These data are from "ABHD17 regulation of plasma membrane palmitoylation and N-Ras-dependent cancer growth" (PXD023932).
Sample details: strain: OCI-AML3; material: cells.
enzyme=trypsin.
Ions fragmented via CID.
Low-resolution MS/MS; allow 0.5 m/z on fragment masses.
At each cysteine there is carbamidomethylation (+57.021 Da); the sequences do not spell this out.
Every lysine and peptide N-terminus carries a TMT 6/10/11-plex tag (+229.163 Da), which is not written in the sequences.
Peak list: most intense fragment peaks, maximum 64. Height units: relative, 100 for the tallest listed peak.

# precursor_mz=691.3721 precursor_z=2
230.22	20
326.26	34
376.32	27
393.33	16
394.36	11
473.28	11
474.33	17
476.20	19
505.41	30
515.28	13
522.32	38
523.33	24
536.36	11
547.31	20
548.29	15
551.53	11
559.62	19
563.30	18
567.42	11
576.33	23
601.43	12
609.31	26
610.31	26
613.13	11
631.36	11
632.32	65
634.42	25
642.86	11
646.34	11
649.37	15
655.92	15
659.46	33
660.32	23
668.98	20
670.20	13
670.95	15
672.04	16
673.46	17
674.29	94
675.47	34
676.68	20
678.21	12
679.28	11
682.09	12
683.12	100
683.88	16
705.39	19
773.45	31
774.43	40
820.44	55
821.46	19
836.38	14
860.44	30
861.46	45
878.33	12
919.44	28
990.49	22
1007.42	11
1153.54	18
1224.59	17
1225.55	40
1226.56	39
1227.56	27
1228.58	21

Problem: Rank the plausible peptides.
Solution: YESPENGK
Estimated confidence: 99%

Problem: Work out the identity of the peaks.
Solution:
y1 376.32
b1 393.33
b2 522.32
y3 547.31
b3 609.31
y5 773.45
y6 860.44

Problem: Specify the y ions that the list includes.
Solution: y1, y3, y5 and y6.

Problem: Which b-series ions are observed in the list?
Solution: b1, b2 and b3.

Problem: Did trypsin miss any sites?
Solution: No.

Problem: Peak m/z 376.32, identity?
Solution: mz=376.32; ion=y1; description=the last residue (K), charge 1+